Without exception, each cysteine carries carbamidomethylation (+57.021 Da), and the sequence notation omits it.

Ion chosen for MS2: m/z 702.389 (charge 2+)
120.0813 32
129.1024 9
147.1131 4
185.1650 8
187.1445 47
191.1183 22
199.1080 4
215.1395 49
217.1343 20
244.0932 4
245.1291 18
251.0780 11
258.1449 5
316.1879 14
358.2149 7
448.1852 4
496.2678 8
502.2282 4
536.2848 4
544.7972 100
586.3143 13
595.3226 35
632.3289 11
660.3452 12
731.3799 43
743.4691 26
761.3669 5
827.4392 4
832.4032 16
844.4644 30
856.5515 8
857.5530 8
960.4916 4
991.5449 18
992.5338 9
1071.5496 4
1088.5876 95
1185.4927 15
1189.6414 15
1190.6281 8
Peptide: TLTPFLANNREK (prob. 99%)
PTMs: none | Molecular formula: C62H102N18O19 | Bond coverage: 7 of 11 | Species: Homo sapiens | Measured neutral mass: 1402.763 Da | Order not fixed by the main ion series: T1-L2, N8-E11
What each peak is: F immonium at 120.0813, y1-H2O at 129.1024, y1 at 147.1131, a2 at 187.1445, int TP at 199.1080, b2 at 215.1395, int PF-CO at 217.1343, int PF at 245.1291, y2-H2O at 258.1449, b3 at 316.1879, int PFL at 358.2149, y8++ at 496.2678, y9-NH3++ at 536.2848, y9++ at 544.7972, y10-H2O++ at 586.3143, y10++ at 595.3226, y5 at 660.3452, y6 at 731.3799, y7-NH3 at 827.4392, y7 at 844.4644, y8 at 991.5449, y9-NH3 at 1071.5496, y9 at 1088.5876, y10 at 1189.6414

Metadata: The specimen is from Homo sapiens. Precursors were fragmented using HCD.